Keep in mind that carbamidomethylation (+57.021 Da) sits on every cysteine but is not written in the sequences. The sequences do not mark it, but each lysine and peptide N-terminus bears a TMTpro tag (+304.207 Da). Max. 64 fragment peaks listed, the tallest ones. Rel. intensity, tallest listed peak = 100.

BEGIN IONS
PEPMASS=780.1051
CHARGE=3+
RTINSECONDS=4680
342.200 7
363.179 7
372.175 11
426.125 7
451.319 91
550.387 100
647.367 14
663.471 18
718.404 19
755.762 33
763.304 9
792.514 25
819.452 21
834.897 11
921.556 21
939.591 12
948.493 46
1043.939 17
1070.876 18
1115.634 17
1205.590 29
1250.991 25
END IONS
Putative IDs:
1) DINATEEQVLEEIVK | 0.99
Theoretical neutral mass: 2337.2925 Da
Cleavages seen: 10 of 14
Order not shown by the fragments: D1-N3, E7-Q8, V9-L10
Peak identities:
550.387,y2
451.319,y1
948.493,b6
1205.590,b8
792.514,y4
921.556,y5
819.452,b5
718.404,b4
663.471,y3
647.367,b3
372.175,internal-LEE
342.200,internal-VLE

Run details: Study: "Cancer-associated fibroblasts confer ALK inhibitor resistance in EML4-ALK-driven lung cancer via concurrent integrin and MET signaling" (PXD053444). Sample species: Homo sapiens. Sample details: run type: fraction series; extract: whole proteome (no phospho-enrichment); tmt channels: vehicle (DMSO) or ALK inhibitor (AL1), monoculture or coculture with fibroblasts, 4 replicates each; fraction: 06. Cleaved with trypsin. The mass spectrometer used for acquisition was Q Exactive.